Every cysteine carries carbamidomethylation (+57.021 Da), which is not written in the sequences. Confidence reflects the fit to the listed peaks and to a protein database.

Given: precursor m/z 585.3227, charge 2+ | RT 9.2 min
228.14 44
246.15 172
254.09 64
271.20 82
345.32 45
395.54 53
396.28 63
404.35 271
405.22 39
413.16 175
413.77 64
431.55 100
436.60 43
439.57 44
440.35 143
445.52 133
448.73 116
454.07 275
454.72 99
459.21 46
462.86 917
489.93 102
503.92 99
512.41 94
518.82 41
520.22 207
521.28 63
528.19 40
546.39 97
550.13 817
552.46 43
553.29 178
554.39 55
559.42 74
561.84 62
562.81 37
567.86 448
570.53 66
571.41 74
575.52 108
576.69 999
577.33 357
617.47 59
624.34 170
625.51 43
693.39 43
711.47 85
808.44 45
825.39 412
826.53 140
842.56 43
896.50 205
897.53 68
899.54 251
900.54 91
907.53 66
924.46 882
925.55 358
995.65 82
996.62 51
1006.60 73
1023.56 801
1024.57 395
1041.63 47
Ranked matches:
#1 NRGPQASNVVK: near certain, 99%
Mods: none
Elemental formula: C48H84N18O16
Mass error: -0.4 ppm
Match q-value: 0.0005
Organism: Bacillus subtilis
Measured neutral mass: 1168.631 Da
Termini: one end was not made by the enzyme
Residues whose order the peaks leave open: N1-R2, P4-Q5
What each peak is: y2-H2O 228.14 | y2 246.15 | b2-NH3 254.09 | b2 271.20 | y3 345.32 | y4 459.21 | b9++ 462.86 | b10++ 512.41 | y5 546.39 | b5 553.29 | b5 iso1 554.39 | precursor-H2O++ 576.69 | y6 617.47 | b6 624.34 | b6 iso1 625.51 | b7-H2O 693.39 | b7 711.47 | b8-NH3 808.44 | b8 825.39 | b8 iso1 826.53 | y8 842.56 | a9 896.50 | y9 899.54 | y9 iso1 900.54 | b9-NH3 907.53 | b9 924.46 | b9 iso1 925.55 | b10-NH3 1006.60 | b10 1023.56 | b10 iso1 1024.57

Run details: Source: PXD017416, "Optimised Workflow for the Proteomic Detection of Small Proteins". The biological source of the sample is Bacillus subtilis subsp. subtilis str. 168. Sample details: strain: 168 trp+; material: cells (intracellular proteins); extract: Lys-C digest; method: LTQ Orbitrap Elite, CID. Fragmentation: CID. The fragment scans are low resolution (about ±0.5 m/z).